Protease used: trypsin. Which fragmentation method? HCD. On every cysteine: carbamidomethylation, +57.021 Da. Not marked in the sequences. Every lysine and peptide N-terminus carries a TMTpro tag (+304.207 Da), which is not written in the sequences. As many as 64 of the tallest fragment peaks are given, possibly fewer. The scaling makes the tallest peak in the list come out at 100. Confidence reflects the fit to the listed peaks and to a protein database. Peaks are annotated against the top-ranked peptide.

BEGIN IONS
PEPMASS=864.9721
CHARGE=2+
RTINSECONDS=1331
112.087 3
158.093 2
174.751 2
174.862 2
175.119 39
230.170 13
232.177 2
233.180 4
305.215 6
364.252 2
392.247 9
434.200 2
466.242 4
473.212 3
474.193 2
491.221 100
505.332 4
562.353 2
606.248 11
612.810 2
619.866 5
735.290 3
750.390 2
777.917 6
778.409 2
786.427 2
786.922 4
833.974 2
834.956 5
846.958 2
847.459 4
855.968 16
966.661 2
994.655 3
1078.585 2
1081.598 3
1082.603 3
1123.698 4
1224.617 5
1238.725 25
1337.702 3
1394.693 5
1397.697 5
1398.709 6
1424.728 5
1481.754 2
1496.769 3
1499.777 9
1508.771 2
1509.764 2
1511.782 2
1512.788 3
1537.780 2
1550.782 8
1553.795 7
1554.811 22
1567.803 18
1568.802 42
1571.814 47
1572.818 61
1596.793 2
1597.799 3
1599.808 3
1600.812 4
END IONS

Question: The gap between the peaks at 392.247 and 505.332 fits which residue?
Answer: Measured gap 113.085 versus residue mass 113.084: a match to leucine or isoleucine (L/I).

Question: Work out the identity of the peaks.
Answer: 112.087 [Imm-R-NH3] | 158.093 [y1-NH3] | 175.119 [y1] | 305.215 [tag ion] | 364.252 [a1] | 392.247 [b1] | 434.200 [y4] | 473.212 [y5-H2O] | 474.193 [y5-NH3] | 491.221 [y5] | 505.332 [b2] | 562.353 [b3] | 606.248 [y6] | 612.810 [y9(2+)] | 619.866 [b6(2+)] | 735.290 [y7] | 777.917 [b10(2+)] | 855.968 [parent-H2O(2+)] | 966.661 [a4] | 994.655 [b4] | 1123.698 [b5] | 1224.617 [y9] | 1238.725 [b6] | 1337.702 [y10]

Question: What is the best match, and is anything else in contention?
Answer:
* SLGKEDGSGDR (confidence 0.99)

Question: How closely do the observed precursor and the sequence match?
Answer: The computed m/z is 864.9722; the error is therefore -0.2 ppm.

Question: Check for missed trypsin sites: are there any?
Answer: 1 missed, following K4.